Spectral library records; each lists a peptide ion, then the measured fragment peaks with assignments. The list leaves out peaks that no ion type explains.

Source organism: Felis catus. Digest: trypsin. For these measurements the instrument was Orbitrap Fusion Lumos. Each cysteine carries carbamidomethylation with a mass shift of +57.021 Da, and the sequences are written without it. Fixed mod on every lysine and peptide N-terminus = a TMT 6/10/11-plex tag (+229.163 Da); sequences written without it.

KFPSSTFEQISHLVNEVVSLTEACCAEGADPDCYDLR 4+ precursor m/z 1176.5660
110.071,"9.4" immonium H / 133.043,"5.2" immonium C(cam) / 175.119,"8.2" y1
232.075,"4.8" int. AC / 288.203,"32.6" y2 / 361.120,"4.6" int. EAC
392.106,"6.3" int. ACC / 403.231,"6.5" y3 / 587.428,"4.3" b1
616.676,"11.3" b12 3+ / 627.367,"6.2" b7 2+ / 654.368,"24.9" b13 3+
687.389,"15.2" b14 3+ / 691.892,"9.3" b8 2+ / 725.405,"12.0" b15 3+
726.325,"19.0" y5 / 734.500,"8.6" b2 / 755.919,"28.9" b9 2+
768.420,"43.1" b16 3+ / 801.444,"22.9" b17 3+ / 812.457,"13.1" b10 2+
834.465,"12.6" b18 3+ / 846.974,"13.6" b11-H2O 2+ / 855.974,"15.7" b11 2+
915.503,"10.6" b12-H2O 2+ / 924.506,"18.7" b12 2+ / 938.403,"100.0" y7
981.049,"21.6" b13 2+ / 1030.583,"17.6" b14 2+ / 1053.429,"17.8" y8
1087.603,"10.0" b15 2+ / 1152.126,"30.8" b16 2+ / 1181.487,"26.8" y10
1201.661,"18.1" b17 2+ / 1251.192,"17.4" b18 2+ / 1285.703,"8.5" b19-H2O 2+
1310.537,"8.4" y11
Probability correct: 99%

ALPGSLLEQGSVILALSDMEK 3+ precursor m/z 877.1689
101.071,"22.0" immonium Q / 230.170,"63.1" cleaved tag / 376.276,"85.7" y1
414.292,"36.4" b2 / 505.321,"37.5" y2 / 636.359,"60.1" y3
655.397,"28.2" b5 / 751.386,"39.7" y4 / 768.481,"100.0" b6
838.419,"84.1" y5 / 881.566,"82.6" b7 / 951.499,"58.0" y6
1010.605,"46.6" b8 / 1022.535,"44.3" y7 / 1135.624,"36.7" y8
1248.700,"25.0" y9 / 1264.703,"20.9" b11-H2O
Probability correct: 99%